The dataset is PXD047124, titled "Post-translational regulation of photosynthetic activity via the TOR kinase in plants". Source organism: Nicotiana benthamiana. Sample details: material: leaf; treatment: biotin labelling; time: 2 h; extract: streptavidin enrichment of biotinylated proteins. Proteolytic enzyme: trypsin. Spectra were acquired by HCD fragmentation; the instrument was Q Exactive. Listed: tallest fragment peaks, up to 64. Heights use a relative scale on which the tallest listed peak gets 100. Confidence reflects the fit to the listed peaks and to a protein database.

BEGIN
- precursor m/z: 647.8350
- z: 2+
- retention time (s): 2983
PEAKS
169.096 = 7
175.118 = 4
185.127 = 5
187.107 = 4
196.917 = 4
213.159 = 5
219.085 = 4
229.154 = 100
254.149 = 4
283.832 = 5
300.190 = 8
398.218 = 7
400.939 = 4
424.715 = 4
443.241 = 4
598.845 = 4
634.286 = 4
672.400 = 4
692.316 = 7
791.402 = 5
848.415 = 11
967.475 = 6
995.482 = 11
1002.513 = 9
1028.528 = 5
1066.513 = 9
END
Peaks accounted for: internal AP at 169.096 | y_2 at 229.154 | y_3 at 300.190 | b_3 at 398.218 | b_7 2+ at 424.715 | b_5 at 692.316 | b_6 at 791.402 | b_7 at 848.415 | b_8 at 995.482 | b_9-CH4SO at 1002.513 | b_9 at 1066.513
Suggested sequence: LHFFM(+15.99)VGFAPL - high
PTMs: oxidation on M5
Formula: C65H91N13O13S
Precursor error: -2.0 ppm
Intensity explained: 73%
Backbone bonds with an ion: 6 of 10
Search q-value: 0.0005
Precursor neutral mass: 1293.655 Da
Termini: one end was not made by the enzyme
Residues the ladder does not order: L1-F3, F4-M5, P10-L11